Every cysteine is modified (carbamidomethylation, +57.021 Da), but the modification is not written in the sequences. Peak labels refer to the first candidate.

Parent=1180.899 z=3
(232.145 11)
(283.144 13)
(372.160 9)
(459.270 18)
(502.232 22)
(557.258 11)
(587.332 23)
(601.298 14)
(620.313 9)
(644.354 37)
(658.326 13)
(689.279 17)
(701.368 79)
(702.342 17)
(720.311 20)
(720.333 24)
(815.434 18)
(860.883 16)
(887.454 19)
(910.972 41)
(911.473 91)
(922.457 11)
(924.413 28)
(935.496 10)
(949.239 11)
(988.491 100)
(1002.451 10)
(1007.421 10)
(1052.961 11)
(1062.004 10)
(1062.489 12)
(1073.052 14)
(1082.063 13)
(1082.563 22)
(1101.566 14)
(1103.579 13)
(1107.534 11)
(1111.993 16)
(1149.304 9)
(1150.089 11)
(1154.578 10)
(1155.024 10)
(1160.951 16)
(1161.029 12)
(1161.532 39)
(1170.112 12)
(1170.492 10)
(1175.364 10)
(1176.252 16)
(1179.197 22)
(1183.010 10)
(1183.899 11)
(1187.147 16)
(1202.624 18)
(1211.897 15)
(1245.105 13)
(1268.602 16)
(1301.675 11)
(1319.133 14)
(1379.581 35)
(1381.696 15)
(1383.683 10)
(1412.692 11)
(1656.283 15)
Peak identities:
232.15  y2
459.27  y4
587.33  y5
644.35  y6
701.37  y7
887.45  y8
988.49  y9
1101.57  y10
1202.62  y11
1301.68  y12
910.97  y17^2+
557.26  b6
720.31  b7
924.41  b9
1379.58  b12
1073.05  y20-17^2+
1154.58  y21-17^2+
Interpretation: DLGDGVYGFEYYPMIPGTYTVTITWGGQNIGR - 90%
Calculated mass: 3539.6708 Da; Explained intensity: 40%; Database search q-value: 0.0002; Precursor neutral mass: 3539.675 Da; Order not shown by the fragments: D1-V6, G8-F9, E10-Y12, P13-I15, P16-T20, N29-I30, G31-R32

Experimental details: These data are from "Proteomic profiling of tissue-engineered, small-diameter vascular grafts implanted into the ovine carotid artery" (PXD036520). Source species: Ovis aries. Digestion: trypsin. MS instrument: timsTOF Pro.